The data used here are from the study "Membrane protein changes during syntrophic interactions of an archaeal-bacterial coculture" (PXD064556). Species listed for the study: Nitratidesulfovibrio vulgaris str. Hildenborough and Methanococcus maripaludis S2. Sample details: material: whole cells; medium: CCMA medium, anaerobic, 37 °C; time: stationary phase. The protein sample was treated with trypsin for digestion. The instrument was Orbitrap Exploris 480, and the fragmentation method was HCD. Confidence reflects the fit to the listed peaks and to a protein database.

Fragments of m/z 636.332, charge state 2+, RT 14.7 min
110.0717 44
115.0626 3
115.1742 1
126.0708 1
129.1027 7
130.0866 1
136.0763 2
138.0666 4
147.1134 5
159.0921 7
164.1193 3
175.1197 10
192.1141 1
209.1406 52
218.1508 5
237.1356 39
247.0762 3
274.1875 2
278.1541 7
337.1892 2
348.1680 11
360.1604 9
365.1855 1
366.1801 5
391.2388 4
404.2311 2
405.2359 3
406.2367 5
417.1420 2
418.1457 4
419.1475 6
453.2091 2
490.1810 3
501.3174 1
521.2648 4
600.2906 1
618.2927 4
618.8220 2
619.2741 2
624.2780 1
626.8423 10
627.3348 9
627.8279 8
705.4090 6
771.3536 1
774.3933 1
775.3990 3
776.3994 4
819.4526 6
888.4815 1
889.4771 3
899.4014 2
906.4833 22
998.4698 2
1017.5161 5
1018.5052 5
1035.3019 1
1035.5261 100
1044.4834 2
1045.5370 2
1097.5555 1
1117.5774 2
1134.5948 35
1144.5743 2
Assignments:
  110.0717 immonium H
  175.1197 y1
  209.1406 a2
  237.1356 b2
  274.1875 y2
  348.1680 b3-H2O
  366.1801 b3
  453.2091 b4
  501.3174 y4
  624.2780 b6
  627.3348 precursor-H2O(2+)
  705.4090 y6
  771.3536 b7
  819.4526 y7
  888.4815 y8-H2O
  899.4014 b8
  906.4833 y8
  998.4698 b9
  1017.5161 y9-H2O
  1018.5052 y9-NH3
  1035.5261 y9
  1097.5555 b10
  1117.5774 y10-NH3
  1134.5948 y10
Proposed sequence: HVESNGFQVVR [99%]
PTMs: none | Formula: C55H86N18O17 | Calculated mass: 1270.6418 Da | Protein: Methionine aminopeptidase (map, Q72CF9) | Taxon: Nitratidesulfovibrio vulgaris | Measured neutral mass: 1270.649 Da